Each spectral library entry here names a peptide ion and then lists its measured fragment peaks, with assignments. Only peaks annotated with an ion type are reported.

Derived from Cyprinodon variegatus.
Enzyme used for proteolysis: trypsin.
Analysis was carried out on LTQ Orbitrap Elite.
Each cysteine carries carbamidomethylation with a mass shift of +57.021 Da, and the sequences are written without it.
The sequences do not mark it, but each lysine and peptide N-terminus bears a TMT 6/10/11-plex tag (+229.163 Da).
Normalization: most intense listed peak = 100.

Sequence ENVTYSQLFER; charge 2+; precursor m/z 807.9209
120.08	20	imm F
136.08	15	imm Y
175.12	31	y1
230.17	100	whole tag
287.14	7	y2-NH3
304.16	8	y2
331.22	7	a1
359.21	15	b1
434.21	11	y3-NH3
473.26	19	b2
544.33	16	a3
572.32	21	b3
655.36	6	b4-H2O
673.37	19	b4
818.43	9	b5-H2O
836.43	19	b5
905.45	5	b6-H2O
923.46	7	b6
942.46	6	y7
1043.51	6	y8
1051.52	9	b7
1256.62	15	y10
Est. probability: 99%

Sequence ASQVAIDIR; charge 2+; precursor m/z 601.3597
112.09	2	imm R-NH3
158.09	5	y1-NH3
175.12	38	y1
201.12	6	internal ID-CO
216.10	6	internal SQ
229.12	3	internal ID
230.17	30	whole tag
270.19	2	y2-H2O
271.18	8	y2-NH3
273.21	9	a1
288.20	100	y2
300.16	2	internal AID
301.21	9	b1
315.17	2	internal SQV
360.24	2	a2
386.20	6	y3-NH3
388.24	10	b2
403.23	2	y3
488.30	7	a3
498.29	1	b3-H2O
516.30	30	b3
587.37	7	a4
615.37	19	b4
658.41	2	a5
686.40	24	b5
799.48	3	b6
901.51	6	y8
914.52	20	b7
Est. probability: 99%

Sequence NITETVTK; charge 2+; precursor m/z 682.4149
230.17	100	whole tag
314.13	3	internal TET-H2O
316.22	23	a1
332.15	3	internal TET
344.21	78	b1
376.28	31	y1
429.30	24	a2
457.30	24	b2
477.32	37	y2
530.35	3	a3
558.34	21	b3
576.39	16	y3
659.39	12	a4
669.37	4	b4-H2O
677.44	21	y4
687.39	33	b4
760.44	8	a5
770.42	6	b5-H2O
788.43	36	b5
806.48	14	y5
859.51	8	a6
869.49	4	b6-H2O
887.50	15	b6
907.53	24	y6
988.55	8	b7
1020.61	8	y7
1363.82	92	p
Est. probability: 99%

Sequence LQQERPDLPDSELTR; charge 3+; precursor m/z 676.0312
112.09	13	imm R-NH3
158.09	13	y1-NH3
175.12	67	y1
230.17	67	whole tag
315.26	13	a1
343.25	18	b1
389.25	9	y3
429.16	13	internal PDSE
442.76	17	b5++
471.31	26	b2
599.37	16	b3
605.32	61	y5
649.84	14	y11++
720.35	9	y6
754.90	13	b11++
817.40	60	y7
930.48	40	y8
1096.59	100	b7
1142.56	33	y10
1421.75	54	b10
1609.83	40	a12
1637.81	23	b12
Est. probability: 99%